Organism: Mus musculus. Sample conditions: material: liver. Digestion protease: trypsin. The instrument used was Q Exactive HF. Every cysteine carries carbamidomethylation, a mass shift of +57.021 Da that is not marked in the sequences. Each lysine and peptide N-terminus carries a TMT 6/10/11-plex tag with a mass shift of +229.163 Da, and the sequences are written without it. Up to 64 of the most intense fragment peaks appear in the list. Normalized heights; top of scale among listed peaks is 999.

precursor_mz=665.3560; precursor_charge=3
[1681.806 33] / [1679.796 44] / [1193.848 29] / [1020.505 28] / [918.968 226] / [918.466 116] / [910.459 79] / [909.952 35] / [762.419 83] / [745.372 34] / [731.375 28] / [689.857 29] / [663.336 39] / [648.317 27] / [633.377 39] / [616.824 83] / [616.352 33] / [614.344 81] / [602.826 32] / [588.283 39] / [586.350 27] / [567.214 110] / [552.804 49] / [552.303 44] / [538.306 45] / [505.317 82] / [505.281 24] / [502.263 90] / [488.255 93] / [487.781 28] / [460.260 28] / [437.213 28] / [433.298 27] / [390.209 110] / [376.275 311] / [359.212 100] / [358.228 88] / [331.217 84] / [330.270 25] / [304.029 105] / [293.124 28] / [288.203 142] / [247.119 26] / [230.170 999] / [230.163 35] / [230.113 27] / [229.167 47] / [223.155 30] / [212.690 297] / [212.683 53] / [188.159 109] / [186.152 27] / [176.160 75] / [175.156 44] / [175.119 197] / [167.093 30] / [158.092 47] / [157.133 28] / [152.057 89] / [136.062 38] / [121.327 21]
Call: EEKEEEEQEK (confidence 99%)
Modified residues: only the fixed ones; Chemical formula: C76[13C]12H143N16[15N]3O32; Bond coverage: 8 of 9; Source protein: Caldesmon 1 (Cald1, E9QA15); Protein positions: 186-195; Organism: Mus musculus; Measured neutral mass: 1993.046 Da
Annotation:
230.170 whole tag
376.275 y1
359.212 b1
488.255 b2
331.217 a1
762.419 y4
616.824 b6²⁺
505.317 y2
552.804 b5²⁺+i
552.303 b5²⁺
633.377 y3
745.372 b8²⁺
616.352 y3-NH3
1020.505 y6
460.260 a2
487.781 b4²⁺